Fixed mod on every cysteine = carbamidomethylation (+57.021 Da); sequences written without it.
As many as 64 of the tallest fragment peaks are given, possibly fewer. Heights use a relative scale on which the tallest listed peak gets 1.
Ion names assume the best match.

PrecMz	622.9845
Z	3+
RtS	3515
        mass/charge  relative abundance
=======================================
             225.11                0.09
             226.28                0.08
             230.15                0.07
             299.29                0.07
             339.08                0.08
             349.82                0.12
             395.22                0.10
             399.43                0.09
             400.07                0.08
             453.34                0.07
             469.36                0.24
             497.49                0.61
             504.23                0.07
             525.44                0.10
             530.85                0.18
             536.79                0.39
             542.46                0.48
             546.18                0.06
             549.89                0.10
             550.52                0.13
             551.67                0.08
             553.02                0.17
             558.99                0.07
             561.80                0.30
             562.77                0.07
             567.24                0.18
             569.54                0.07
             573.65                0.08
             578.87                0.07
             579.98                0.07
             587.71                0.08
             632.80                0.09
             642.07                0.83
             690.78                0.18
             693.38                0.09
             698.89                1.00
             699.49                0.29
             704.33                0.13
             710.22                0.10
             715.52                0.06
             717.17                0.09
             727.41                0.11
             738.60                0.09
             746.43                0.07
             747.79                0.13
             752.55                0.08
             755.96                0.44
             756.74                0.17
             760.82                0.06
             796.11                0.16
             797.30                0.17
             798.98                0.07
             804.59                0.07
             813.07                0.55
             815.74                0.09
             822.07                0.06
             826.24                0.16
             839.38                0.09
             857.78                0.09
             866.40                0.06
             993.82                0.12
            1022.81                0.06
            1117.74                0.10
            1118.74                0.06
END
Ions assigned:
- y4, 469.36
- y5++, 299.29
- y6++, 349.82
- y7++, 399.43
- y9, 993.82
- y9++, 497.49
- y10++, 561.80
- y11++, 642.07
- y12++, 698.89
- y13++, 755.96
- y14++, 813.07
- y14+++, 542.46
- y10-H2O++, 553.02
- b4-H2O, 453.34
- b6-H2O, 727.41
Matches:
1. ELNNNCEPVVTQPKPK (confidence 0.99)
Modifications: only the fixed ones
Formula: C79H131N23O27S
Calculated monoisotopic mass: 1865.9305 Da
Precursor mass error: +0.6 ppm
Species: Bos taurus
Order not fixed by the main ion series: E1-L2, P8-V9, P13-K16

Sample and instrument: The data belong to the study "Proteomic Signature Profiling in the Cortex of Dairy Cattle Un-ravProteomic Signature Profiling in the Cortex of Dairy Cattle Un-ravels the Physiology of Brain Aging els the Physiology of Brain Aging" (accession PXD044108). Species: Bos taurus. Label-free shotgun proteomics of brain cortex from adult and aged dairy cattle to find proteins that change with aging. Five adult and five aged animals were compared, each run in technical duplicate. Recorded for this sample: material: brain cortex; health: healthy; treatment: adult (7-12 years). Protein digestion was performed with trypsin. Fragmentation: CID; instrument: LTQ Orbitrap. Fragment m/z values are accurate only to about 0.5.